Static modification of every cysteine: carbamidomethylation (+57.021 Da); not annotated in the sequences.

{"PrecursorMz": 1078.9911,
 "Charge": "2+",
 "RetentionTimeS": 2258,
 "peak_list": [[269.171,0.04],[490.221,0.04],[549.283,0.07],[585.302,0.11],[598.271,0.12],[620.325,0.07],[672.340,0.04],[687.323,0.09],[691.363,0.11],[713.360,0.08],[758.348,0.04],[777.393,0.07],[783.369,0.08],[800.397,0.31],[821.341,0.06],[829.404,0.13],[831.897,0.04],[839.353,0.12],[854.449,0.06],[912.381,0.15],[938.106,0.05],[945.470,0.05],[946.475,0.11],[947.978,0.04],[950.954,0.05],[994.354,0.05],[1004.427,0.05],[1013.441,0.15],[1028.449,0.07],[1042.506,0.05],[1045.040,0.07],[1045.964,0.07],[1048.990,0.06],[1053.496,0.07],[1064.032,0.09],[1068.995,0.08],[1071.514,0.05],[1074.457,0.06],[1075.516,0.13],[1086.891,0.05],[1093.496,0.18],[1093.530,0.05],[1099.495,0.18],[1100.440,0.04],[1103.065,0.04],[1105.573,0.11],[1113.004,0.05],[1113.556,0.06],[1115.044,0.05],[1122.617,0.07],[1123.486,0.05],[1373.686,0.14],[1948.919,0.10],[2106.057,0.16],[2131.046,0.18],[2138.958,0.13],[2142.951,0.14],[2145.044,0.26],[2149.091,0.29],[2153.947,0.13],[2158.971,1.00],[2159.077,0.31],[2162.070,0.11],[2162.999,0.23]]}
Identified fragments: [(912.381, "y8"), (1013.441, "y9"), (598.271, "y4"), (585.302, "b5"), (713.360, "b6"), (1028.449, "b9-NH3")]
Leading candidate: WAEVVQCATVTGAADYEMR
Confidence: 0.90
Other contenders: none found
Modified residues: only the fixed ones
Chemical formula: C92H141N25O31S2
Monoisotopic mass: 2155.9667 Da
Error: +0.5 ppm
Explained intensity: 9%
Bonds covered: 5 of 18
From protein: Lrp-family transcriptional regulator (CCNA_03281, A0A0H3CCW8)
Position in protein: 93-111
Taxon: Caulobacter vibrioides
Observed mass: 2155.968 Da
Order not shown by the fragments: W1-V5, C7-V10, G12-D15, Y16-R19

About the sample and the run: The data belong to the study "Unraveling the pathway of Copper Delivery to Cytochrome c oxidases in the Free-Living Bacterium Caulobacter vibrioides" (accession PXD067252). The sample was taken from Caulobacter vibrioides NA1000. The study examines how Caulobacter vibrioides delivers copper to its aa3-type and cbb3-type cytochrome c oxidases, including the roles of the FixI ATPase, the PccA chaperone, CtaG and the outer membrane receptor TccA. Label-free proteomics compared whole-cell proteomes of wild type and Cu-trafficking or oxidase mutants, and of cells grown aerobically or microaerobically in PYE medium. Conditions of this sample: strain: NA1000; material: whole cells. The protein sample was treated with trypsin for digestion. Data acquired on timsTOF Pro.